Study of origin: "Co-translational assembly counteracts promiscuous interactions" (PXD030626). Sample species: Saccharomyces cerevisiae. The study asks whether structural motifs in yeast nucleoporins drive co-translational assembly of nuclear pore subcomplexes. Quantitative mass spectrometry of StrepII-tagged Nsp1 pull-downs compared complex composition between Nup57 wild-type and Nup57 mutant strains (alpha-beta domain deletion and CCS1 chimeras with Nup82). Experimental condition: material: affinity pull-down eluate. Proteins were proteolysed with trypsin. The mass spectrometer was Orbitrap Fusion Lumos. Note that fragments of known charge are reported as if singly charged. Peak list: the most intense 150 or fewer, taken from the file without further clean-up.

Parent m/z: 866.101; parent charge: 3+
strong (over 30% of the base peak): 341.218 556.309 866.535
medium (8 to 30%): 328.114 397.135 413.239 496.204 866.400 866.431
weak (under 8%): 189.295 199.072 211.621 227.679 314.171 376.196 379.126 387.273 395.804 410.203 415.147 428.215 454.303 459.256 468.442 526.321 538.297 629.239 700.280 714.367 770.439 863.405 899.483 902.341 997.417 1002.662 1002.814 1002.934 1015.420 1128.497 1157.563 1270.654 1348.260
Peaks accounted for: y4 at 459.256, y5 at 556.309, y7 at 770.439, y8 at 899.483, y10 at 1157.563, y11 at 1270.654, b2 at 199.072, b3 at 328.114, b4 at 415.147, b6 at 629.239, b7 at 700.280, b9 at 902.341, b10 at 1015.420, b11 at 1128.497, y5-H2O at 538.297, b4-H2O at 397.135, b5-H2O at 496.204, b10-H2O at 997.417, internal-PPSQ at 410.203
First choice: (+26)-DGESVDASDLLVVLEEETLPPSQK (90%)
PTMs: an acetaldehyde adduct on the N-terminus | Calculated monoisotopic mass: 2595.2803 Da | Share of listed intensity explained: 44% | Bond coverage: 14 of 23 | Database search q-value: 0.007 | Source protein: Pyruvate carboxylase 2 (PYC2, P32327) | Protein's organism: Saccharomyces cerevisiae | Observed mass: 2595.281 Da | Residues whose order the peaks leave open: D1-G2, V5-D6, S8-D9, T18-L19, P21-K24